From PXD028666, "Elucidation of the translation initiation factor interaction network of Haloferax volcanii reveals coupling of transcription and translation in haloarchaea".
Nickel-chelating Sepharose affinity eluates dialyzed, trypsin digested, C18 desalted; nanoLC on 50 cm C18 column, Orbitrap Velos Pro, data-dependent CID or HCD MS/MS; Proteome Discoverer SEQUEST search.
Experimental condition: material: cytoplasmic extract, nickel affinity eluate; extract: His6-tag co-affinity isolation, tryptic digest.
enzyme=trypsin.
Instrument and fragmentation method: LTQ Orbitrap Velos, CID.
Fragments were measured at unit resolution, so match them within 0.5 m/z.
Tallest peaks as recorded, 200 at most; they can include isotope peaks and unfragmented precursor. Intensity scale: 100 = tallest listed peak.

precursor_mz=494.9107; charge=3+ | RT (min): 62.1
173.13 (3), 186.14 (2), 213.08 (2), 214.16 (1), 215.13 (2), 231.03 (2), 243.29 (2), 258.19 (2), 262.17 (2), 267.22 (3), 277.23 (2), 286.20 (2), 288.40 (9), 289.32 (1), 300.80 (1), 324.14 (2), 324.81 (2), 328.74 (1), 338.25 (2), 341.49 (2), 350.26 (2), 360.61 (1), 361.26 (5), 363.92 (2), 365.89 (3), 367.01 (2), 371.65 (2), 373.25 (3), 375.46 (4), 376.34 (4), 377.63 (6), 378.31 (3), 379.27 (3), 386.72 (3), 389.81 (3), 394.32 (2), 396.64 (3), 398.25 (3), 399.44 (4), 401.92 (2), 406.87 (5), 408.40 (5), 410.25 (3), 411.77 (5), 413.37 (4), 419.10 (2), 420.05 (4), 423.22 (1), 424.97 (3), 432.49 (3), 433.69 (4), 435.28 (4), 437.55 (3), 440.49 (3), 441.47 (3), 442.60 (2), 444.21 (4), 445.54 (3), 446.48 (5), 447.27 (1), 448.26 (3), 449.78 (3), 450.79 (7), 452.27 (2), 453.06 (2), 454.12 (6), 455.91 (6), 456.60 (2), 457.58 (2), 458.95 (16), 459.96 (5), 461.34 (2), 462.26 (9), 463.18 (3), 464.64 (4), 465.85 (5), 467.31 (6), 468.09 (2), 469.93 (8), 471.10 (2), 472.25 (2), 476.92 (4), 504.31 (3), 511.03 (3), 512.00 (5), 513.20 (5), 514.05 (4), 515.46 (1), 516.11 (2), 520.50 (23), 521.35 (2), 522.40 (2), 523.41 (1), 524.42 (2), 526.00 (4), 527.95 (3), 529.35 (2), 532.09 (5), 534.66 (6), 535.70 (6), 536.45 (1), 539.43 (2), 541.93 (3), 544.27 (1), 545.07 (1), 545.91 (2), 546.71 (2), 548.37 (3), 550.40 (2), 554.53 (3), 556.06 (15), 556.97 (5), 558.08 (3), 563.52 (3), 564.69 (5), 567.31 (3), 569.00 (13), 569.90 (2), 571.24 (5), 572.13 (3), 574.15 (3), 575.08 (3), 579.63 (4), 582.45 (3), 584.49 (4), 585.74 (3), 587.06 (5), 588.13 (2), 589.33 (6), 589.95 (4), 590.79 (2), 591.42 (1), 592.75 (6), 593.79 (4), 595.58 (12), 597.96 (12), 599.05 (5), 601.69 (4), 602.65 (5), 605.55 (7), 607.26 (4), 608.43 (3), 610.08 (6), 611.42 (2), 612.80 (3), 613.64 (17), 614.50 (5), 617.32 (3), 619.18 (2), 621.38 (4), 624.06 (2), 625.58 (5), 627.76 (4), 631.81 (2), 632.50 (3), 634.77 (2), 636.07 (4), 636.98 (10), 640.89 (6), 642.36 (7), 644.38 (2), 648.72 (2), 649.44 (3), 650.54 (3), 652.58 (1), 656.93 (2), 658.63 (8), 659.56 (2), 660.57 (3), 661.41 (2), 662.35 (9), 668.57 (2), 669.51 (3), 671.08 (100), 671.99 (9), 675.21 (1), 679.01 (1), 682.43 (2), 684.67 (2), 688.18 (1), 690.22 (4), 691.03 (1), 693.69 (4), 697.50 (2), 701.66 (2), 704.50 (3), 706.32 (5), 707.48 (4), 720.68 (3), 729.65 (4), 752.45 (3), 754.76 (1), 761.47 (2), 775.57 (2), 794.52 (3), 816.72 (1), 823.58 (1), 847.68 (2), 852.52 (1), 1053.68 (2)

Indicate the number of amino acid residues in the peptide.
14 residues in total.

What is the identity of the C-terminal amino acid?
Residue: arginine (R).

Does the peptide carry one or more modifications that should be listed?
Negative.

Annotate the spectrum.
288.40: y2, 504.31: y4, 520.50: y9++, 556.06: y10++, 613.64: y11++, 671.08: y12++, 444.21: b5

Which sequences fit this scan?
1. AADDAGIDLHTDLR, near certain

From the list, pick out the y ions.
y2, y4, y9, y10, y11 and y12.

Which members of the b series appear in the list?
b5.

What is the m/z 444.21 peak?
At m/z 444.21: b5, corresponding to the first 5 residues (AADDA), charge 1+.